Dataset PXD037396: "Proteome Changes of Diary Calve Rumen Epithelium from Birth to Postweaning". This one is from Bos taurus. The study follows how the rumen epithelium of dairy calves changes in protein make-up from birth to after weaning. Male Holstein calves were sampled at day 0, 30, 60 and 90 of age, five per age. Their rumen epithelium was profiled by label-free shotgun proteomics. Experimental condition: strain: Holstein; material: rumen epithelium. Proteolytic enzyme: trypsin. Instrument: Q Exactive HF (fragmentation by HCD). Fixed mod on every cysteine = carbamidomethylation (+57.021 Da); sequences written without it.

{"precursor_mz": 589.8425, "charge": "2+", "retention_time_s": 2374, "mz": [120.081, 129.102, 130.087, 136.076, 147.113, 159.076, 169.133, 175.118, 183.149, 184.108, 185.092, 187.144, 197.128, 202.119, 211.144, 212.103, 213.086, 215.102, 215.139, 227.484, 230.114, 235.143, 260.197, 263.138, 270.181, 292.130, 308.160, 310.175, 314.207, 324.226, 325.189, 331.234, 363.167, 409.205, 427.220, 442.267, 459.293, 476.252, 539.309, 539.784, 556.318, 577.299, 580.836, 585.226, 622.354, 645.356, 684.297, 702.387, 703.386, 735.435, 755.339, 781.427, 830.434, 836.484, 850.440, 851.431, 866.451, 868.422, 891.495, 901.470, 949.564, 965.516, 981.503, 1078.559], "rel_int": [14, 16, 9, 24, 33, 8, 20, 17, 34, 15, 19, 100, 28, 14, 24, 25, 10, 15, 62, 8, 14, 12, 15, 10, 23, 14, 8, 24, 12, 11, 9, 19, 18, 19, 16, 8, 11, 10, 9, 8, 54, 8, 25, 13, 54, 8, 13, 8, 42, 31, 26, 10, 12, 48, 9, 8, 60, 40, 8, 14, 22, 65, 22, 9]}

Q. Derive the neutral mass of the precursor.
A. Neutral mass: 1177.670 Da; formula: (m/z − 1.00728) × 2.

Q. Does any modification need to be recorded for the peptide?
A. No, there is none to report.

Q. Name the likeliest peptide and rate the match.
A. QTLTIYQALK
Match confidence: 99%

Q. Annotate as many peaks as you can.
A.
147.113 y(1)+
260.197 y(2)+
331.234 y(3)+
459.293 y(4)+
622.354 y(5)+
735.435 y(6)+
836.484 y(7)+
949.564 y(8)+
230.114 b(2)+
129.102 y(1)-H2O+
130.087 y(1)-NH3+
314.207 y(3)-NH3+
442.267 y(4)-NH3+
212.103 b(2)-H2O+
213.086 b(2)-NH3+
325.189 b(3)-H2O+
427.220 b(4)-NH3+
702.387 b(6)-H2O+
830.434 b(7)-H2O+
901.470 b(8)-H2O+
202.119 a(2)+
580.836 prec-H2O++
363.167 internal-YQA
476.252 internal-IYQA
136.076 imm(Y)
Another precursor seems to contribute: VPLLAVCDYK, charge 2, m/z 589.32; its peaks: b(2)+ 197.128, y(2)+ 310.175, y(5)+ 684.297, y(6)+ 755.339, y(7)+ 868.422, y(8)+ 981.503, y(9)+ 1078.559